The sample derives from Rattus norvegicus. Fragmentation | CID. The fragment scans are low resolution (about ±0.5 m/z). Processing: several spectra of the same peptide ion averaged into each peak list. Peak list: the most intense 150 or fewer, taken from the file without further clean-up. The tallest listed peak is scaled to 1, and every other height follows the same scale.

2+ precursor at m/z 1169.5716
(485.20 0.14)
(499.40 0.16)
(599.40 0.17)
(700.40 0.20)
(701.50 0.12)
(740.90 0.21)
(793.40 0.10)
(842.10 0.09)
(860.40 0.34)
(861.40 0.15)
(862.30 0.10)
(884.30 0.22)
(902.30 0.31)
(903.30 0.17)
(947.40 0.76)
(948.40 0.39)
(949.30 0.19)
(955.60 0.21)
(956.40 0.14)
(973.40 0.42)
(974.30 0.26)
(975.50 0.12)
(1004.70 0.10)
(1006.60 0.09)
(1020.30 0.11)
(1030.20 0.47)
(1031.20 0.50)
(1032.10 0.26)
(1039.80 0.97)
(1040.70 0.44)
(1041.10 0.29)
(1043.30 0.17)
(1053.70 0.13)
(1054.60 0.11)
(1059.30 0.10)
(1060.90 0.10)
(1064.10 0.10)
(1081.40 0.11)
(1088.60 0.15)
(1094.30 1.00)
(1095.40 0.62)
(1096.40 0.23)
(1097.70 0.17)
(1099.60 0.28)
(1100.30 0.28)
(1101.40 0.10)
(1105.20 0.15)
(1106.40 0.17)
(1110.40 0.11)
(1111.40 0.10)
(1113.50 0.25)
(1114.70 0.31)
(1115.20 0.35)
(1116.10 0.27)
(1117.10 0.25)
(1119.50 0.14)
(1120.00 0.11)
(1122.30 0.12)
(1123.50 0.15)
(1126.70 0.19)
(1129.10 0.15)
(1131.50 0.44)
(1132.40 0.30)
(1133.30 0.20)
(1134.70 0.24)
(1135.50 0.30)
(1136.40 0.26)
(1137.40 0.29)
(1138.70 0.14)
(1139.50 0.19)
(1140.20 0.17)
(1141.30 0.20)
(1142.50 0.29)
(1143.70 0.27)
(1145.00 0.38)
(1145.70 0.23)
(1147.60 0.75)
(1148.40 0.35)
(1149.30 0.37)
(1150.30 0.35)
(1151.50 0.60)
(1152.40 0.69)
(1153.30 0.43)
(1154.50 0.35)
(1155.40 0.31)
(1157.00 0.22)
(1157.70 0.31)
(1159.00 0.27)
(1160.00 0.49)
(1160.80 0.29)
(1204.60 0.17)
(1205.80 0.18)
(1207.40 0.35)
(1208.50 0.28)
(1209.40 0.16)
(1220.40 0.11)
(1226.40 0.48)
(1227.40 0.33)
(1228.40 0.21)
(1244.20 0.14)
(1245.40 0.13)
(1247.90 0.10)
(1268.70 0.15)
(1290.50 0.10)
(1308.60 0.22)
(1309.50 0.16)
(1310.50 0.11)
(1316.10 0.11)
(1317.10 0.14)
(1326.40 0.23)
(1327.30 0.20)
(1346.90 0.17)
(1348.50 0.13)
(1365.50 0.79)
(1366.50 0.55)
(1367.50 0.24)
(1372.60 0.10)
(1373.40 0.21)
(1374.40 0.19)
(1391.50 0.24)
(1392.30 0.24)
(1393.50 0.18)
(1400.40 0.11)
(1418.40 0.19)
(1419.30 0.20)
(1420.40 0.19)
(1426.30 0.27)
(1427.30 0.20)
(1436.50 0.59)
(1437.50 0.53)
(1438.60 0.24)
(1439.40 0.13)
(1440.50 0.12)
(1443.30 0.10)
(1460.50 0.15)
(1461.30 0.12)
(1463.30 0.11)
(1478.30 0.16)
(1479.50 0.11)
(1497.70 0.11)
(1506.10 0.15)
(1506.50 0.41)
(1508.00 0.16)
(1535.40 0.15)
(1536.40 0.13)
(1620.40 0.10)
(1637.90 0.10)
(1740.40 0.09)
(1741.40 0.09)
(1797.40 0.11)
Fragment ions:
485.20	y3 +YFR
860.40	y6 +C[+57.0215]TN
947.40	y7 +S
1094.30	y8 +F
1207.40	y9 +I
1308.60	y10 +T
1365.50	y11 +G
1436.50	y12 +A
902.30	b8
973.40	b9 +A
1131.50	b11 +GT
1290.50	y10-H2O
1348.50	y11-NH3
884.30	b8-H2O
1113.50	b11-H2O
861.40	y6 13C
903.30	b8 13C
948.40	y7 13C
974.30	b9 13C
1095.40	y8 13C
1132.40	b11 13C
1208.50	y9 13C
1309.50	y10 13C
1366.50	y11 13C
1437.50	y12 13C
Shortlist: {"LFPALC[+57.0215]TVAGTIFSC[+57.0215]TNYFR": "high"}
Modifications: carbamidomethylation on C6 and carbamidomethylation on C15
Formula: C107H160N26O29S2
Calculated mass: 2337.1286 Da
Matched intensity: 26%
Bond coverage: 8 of 19
Protein: Choline/ethanolaminephosphotransferase 1 (Cept1, Q6AXM5)
Protein's organism: Rattus norvegicus